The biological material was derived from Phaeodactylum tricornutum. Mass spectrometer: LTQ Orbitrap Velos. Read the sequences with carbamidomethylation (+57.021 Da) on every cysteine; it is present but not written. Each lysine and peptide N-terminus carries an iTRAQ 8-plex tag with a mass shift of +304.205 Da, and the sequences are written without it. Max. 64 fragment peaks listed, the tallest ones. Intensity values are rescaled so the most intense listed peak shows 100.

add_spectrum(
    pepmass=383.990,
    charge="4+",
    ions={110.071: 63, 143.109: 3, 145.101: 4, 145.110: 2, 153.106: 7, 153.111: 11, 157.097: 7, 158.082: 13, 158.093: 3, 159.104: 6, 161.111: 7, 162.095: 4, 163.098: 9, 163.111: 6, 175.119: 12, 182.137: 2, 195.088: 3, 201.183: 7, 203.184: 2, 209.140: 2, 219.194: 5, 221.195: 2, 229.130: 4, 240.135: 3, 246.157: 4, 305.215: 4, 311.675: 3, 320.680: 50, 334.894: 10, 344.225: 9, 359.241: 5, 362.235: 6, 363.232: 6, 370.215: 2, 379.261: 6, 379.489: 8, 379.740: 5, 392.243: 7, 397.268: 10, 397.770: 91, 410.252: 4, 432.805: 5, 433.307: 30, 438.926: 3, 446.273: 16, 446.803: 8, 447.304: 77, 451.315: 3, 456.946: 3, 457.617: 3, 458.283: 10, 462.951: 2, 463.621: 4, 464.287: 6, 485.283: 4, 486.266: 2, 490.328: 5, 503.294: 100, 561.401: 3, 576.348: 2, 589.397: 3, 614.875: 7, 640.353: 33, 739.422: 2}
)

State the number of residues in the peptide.
Length: 9 residues.

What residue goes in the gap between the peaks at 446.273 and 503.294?
Between the peaks lies a gap of 57.021, matching glycine (G), for which the residue mass is 57.021.

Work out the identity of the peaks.
175.119 is y1, 246.157 is y2, 359.241 is y3, 446.273 is y4, 503.294 is y5, 640.353 is y6, 320.680 is y6²⁺, 739.422 is y7, 370.215 is y7²⁺, 362.235 is b1, 397.770 is b2²⁺, 447.304 is b3²⁺, 344.225 is b4³⁺, 363.232 is b5³⁺, 392.243 is b6³⁺, 158.093 is y1-NH3, 229.130 is y2-NH3, 485.283 is y5-H2O, 486.266 is y5-NH3, 311.675 is y6-H2O²⁺, 379.489 is prec-H2O⁴⁺, 379.740 is prec-NH3⁴⁺, 195.088 is internal HG, 110.071 is immonium H, 305.215 is whole tag

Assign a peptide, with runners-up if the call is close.
GKVHGSLAR - 99%

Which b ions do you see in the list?
b1, b2, b3, b4, b5 and b6.

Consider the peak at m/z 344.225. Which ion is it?
m/z 344.225 is identified as b4³⁺, representing the first 4 residues (GKVH), charge 3+.

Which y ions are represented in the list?
y1, y2, y3, y4, y5, y6 and y7.